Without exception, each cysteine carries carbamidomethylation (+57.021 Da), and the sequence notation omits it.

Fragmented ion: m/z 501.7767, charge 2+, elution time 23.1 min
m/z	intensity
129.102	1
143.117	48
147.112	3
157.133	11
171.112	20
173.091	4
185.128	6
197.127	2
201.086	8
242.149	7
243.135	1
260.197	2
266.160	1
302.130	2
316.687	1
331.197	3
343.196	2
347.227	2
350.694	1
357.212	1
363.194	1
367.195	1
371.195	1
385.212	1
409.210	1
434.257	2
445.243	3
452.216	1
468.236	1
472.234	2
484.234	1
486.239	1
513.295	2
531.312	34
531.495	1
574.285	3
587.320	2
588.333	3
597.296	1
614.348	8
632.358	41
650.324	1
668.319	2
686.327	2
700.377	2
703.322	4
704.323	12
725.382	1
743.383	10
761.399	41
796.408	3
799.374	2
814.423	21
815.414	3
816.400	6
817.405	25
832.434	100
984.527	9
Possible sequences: {"GLAETPSSIK": 0.99}
Modified residues: none | Elemental formula: C43H75N11O16 | Explained intensity: 78% | Cleavages seen: 8 of 9 | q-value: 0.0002 | Source protein: Longitudinals lacking protein-like (lolal, Q7KRI2) | Residues: 115-124 | Taxon: Drosophila melanogaster | Order not shown by the fragments: G1-L2
Fragment annotation: 129.10 y1-H2O; 143.12 a2; 147.11 y1; 157.13 internal-LA-CO; 171.11 b2; 173.09 internal-AE-CO; 185.13 internal-LA; 201.09 internal-AE; 242.15 b3; 260.20 y2; 266.16 y5 2+; 316.69 y6 2+; 343.20 a4; 347.23 y3; 371.20 b4; 434.26 y4; 472.23 b5; 513.30 y5-H2O; 531.31 y5; 614.35 y6-H2O; 632.36 y6; 743.38 y7-H2O; 761.40 y7; 814.42 y8-H2O; 815.41 y8-NH3; 832.43 y8

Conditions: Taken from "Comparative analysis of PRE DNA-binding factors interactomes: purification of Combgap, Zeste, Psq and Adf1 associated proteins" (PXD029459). The material is from Drosophila melanogaster. Recorded for this sample: strain: S2 cells; material: nuclear extract; extract: immunoprecipitation eluate. Digested with trypsin. The data come from Orbitrap Fusion Lumos.